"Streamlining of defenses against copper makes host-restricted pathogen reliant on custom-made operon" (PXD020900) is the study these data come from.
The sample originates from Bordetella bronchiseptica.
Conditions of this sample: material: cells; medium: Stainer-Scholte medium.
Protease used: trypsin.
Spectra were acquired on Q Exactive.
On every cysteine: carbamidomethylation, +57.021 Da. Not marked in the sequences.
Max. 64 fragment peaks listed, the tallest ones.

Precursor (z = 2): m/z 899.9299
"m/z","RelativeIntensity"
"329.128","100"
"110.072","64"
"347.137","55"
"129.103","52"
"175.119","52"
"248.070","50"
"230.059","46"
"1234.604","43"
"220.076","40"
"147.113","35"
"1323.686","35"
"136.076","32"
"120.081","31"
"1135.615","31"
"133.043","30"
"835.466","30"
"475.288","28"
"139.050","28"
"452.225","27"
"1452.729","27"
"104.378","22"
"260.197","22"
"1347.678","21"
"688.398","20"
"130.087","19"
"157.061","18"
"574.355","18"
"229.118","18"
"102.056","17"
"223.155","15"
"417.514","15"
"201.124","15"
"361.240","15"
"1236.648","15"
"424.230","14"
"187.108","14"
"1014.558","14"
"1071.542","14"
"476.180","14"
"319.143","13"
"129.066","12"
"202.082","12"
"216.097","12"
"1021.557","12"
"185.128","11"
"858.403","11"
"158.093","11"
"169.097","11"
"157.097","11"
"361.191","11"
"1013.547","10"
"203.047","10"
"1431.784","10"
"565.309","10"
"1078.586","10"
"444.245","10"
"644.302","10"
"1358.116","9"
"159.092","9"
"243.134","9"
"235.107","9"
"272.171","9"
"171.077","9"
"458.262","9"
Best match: CSVESTGGSVFNVNTIK
Est. probability: 0.90
Modifications: only the fixed ones; Formula: C75H123N21O28S; Calculated monoisotopic mass: 1797.8567 Da; Precursor error: -6.4 ppm; Intensity explained: 59%; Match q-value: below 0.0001; Precursor neutral mass: 1797.845 Da
Fragment matches: 102.056 [imm(E)]; 120.081 [imm(F)]; 129.103 [y1-H2O]; 130.087 [y1-NH3]; 133.043 [a1]; 147.113 [y1]; 169.097 [int(SV-H2O)]; 187.108 [int(SV)]; 201.124 [int(VE-CO)]; 216.097 [int(NT)]; 220.076 [a2]; 229.118 [int(VE)]; 230.059 [b2-H2O]; 248.070 [b2]; 260.197 [y2]; 319.143 [a3]; 329.128 [b3-H2O]; 347.137 [b3]; 361.240 [y3]; 458.262 [y4-NH3]; 475.288 [y4]; 476.180 [b4]; 574.355 [y5]; 688.398 [y6]; 835.466 [y7]; 1021.557 [y9]; 1078.586 [y10]; 1135.615 [y11]; 1236.648 [y12]; 1323.686 [y13]; 1452.729 [y14]
Likely interfering peptide: SNLHIYANIISPEGDR (2+), giving 175.119 [y1]; 202.082 [b2]; 452.225 [b4]; 565.309 [b5]; 1071.542 [y10]; 1234.604 [y11]